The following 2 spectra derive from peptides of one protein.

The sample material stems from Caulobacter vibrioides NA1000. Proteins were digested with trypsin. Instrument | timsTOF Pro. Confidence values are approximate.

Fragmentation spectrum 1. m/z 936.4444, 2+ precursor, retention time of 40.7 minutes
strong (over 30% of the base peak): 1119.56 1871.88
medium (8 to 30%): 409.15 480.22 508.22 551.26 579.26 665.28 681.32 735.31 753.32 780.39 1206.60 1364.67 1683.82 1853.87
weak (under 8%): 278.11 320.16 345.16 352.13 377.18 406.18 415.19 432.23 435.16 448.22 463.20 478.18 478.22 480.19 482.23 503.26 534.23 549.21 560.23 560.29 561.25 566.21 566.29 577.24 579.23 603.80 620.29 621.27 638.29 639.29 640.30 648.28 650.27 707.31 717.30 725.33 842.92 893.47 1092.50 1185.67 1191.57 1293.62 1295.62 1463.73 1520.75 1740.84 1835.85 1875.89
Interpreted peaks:
mz,ion
278.11,int(GYG)
320.16,int(YGV)
352.13,b3
409.15,b4
480.22,a5
508.22,b5
551.26,a6
560.29,y9^2
561.25,b6-H2O
566.29,y4
579.26,b6
603.80,y10^2
648.28,b7-H2O
681.32,y5
725.33,a8
735.31,b8-H2O
753.32,b8
780.39,y6
893.47,y7
1092.50,b11
1119.56,y9
1191.57,b12
1206.60,y10
1293.62,y11
1364.67,y12
1463.73,y13
1520.75,y14
1683.82,y15
1740.84,y16
1871.88,prec
Sequence: MGYGVASSPELVDYLDR
Confidence in the match: very strong

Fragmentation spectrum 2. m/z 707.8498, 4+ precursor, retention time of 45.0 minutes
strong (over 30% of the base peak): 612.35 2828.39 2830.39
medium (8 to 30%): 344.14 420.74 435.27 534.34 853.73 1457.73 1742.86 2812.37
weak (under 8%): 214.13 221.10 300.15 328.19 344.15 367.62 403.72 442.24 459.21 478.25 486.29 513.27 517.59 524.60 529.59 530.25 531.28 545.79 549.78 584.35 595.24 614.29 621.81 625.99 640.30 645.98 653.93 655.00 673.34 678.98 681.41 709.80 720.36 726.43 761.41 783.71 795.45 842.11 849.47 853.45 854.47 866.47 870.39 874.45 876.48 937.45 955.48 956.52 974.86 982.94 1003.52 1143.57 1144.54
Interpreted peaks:
mz,ion
214.13,b2
300.15,int(VEA)
328.19,int(VLD)
344.15,int(LDD)
420.74,b8^2
435.27,y3
442.24,b4
478.25,b9^2
513.27,b5
529.59,y13^3
534.34,y4
545.79,y9^2
584.35,a6
612.35,b6
621.81,b12^2
681.41,y5
720.36,y12-H2O^2
795.45,y6
849.47,y7-NH3
937.45,y16^2
955.48,b9
1143.57,b11
1457.73,y12
1742.86,y15
2828.39,prec
Sequence: GRVEAVLDDMGVEHTESHANFVFLR
Confidence in the match: very strong

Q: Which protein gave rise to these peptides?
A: Histidinol-phosphate aminotransferase 2 (hisC2, Q9A5B6).

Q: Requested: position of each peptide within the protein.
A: MGYGVASSPELVDYLDR (249-265), GRVEAVLDDMGVEHTESHANFVFLR (302-326).

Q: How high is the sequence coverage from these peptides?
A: Of the 378 residues in the protein, the peptides cover 42, or 11%.